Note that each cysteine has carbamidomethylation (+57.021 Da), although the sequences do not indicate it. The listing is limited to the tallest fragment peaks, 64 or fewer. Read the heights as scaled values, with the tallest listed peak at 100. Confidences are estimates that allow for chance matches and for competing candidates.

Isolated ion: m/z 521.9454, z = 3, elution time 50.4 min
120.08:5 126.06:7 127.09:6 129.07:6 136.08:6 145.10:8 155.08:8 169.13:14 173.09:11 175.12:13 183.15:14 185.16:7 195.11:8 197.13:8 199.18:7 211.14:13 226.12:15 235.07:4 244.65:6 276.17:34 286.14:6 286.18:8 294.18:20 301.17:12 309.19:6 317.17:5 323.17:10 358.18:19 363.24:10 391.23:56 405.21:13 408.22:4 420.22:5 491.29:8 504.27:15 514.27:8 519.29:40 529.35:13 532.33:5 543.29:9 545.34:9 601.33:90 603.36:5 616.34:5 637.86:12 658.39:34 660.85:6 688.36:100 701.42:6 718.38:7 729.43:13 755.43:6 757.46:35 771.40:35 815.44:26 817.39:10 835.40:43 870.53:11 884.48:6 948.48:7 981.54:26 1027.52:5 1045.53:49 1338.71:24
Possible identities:
1) AGPPPVPLM[Oxidation]SPVETR (confidence 0.99)
PTMs: oxidation on M9
Molecular formula: C69H114N18O21S
Backbone bonds with an ion: 12 of 14
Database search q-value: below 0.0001
From protein: SH3 domain-containing protein (SMACR_07376, A0A8S8ZRZ9)
Position in protein: 810-824
Taxon: Sordaria macrospora
Observed mass: 1562.814 Da
Residues whose order the peaks leave open: A1-G2, P5-V6
Peak annotations: 127.09 -> internal GP-28, 129.07 -> b2, 155.08 -> internal GP, 169.13 -> internal PV-28, 175.12 -> y1, 183.15 -> internal PL-28, 195.11 -> internal PP, 197.13 -> internal PV, 211.14 -> internal PL, 226.12 -> b3, 235.07 -> internal M[Oxidation]S, 276.17 -> y2, 294.18 -> internal PPV, 301.17 -> y5^2, 323.17 -> b4, 358.18 -> internal PLM[Oxidation], 391.23 -> internal PPPV, 405.21 -> y3, 504.27 -> y4, 514.27 -> y9-18^2, 519.29 -> b6, 601.33 -> y5, 616.34 -> b7, 660.85 -> y12-18^2, 688.36 -> y6, 718.38 -> y13^2, 729.43 -> b8, 771.40 -> y7-64, 817.39 -> y7-18, 835.40 -> y7, 884.48 -> y8-64, 948.48 -> y8, 981.54 -> y9-64, 1027.52 -> y9-18, 1045.53 -> y9, 1338.71 -> y12

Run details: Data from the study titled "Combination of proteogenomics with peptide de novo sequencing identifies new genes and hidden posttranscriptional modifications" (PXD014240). Species: Sordaria macrospora. Recorded for this sample: strain: R19027 (wild type); genotype: wild type; genome: PRJNA391581; material: mycelium; time: 7 days; medium: BMM liquid medium; method: trypsin digestion, pH 8. enzyme=trypsin.